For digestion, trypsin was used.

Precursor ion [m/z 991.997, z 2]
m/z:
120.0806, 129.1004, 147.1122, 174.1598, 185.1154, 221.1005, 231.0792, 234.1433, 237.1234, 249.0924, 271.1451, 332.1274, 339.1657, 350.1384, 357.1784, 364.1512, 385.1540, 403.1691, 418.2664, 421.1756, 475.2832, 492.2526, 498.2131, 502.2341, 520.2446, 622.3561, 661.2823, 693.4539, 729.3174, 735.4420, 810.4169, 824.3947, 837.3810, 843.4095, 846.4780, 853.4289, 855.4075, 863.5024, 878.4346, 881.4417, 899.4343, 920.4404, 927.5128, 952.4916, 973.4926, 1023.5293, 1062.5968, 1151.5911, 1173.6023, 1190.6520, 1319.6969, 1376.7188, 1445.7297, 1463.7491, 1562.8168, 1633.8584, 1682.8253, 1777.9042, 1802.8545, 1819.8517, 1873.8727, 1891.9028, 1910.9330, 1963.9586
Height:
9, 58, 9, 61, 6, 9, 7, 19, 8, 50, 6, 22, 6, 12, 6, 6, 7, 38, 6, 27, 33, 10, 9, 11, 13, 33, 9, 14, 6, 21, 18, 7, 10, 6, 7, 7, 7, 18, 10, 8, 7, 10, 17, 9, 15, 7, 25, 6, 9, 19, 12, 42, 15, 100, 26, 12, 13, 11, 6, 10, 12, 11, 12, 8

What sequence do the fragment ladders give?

Precursor (2+) at m/z 991.997: neutral mass 1981.979 Da.

y series (read from the C-terminus; start 19.018, water plus a proton):
y1 147.1122: +128.0944 = K
y2 234.1433: +87.0311 = S
y4 418.2664: +184.1231 = perhaps A + L/I (order unknown)
y5 475.2832: +57.0168 = G
y6 622.3561: +147.0729 = F
y7 735.4420: +113.0859 = L/I
y8 863.5024: +128.0604 = Q
y10 1062.5968: +199.0944 = perhaps A + Q (order unknown)
y11 1190.6520: +128.0552 = Q
y12 1319.6969: +129.0449 = E
y13 1376.7188: +57.0219 = G
y14 1463.7491: +87.0303 = S
y15 1562.8168: +99.0677 = V
y16 1633.8584: +71.0416 = A
MH+ exceeds the last y ion by 349.13, corresponding to perhaps W + Y (order unknown)

b fragments, read from the N-terminus, starting with one proton (1.007):
b2 249.0924: +248.0851 = perhaps M(+15.99) + T (order unknown)
b3 350.1384: +101.0460 = T
b4 421.1756: +71.0372 = A
b5 520.2446: +99.0690 = V

Putting the steps together: <248.0851>TAVSGEQ<199.0944>QLFG<184.1231>SK. This is not a full sequence. L stands for leucine or isoleucine, which have the same mass.

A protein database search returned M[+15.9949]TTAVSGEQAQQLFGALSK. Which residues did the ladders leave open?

248.0851: M[+15.9949]T, 248.083 by calculation
199.0944: AQ, 199.096 by calculation
184.1231: AL, 184.121 by calculation
Total: 1981.978 Da calculated, 1981.979 Da from the precursor.

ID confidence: very high
Marked peaks: 1463.75 (y14); 249.09 (b2); 1376.72 (y13); 403.17 (b4-H2O); 475.28 (y5); 622.36 (y6); 421.18 (b4); 1562.82 (y15); 1062.60 (y10); 332.13 (b3-H2O); 735.44 (y7); 1190.65 (y11); 234.14 (y2); 863.50 (y8); 1445.73 (y14-H2O); 520.24 (b5); 1633.86 (y16); 350.14 (b3); 1319.70 (y12); 502.23 (b5-H2O); 492.25 (a5); 1819.85 (b18-NH3); 147.11 (y1); 120.08 (immonium F); 846.48 (y8-NH3); 231.08 (b2-H2O); 418.27 (y4); 357.18 (b4-CH4SO)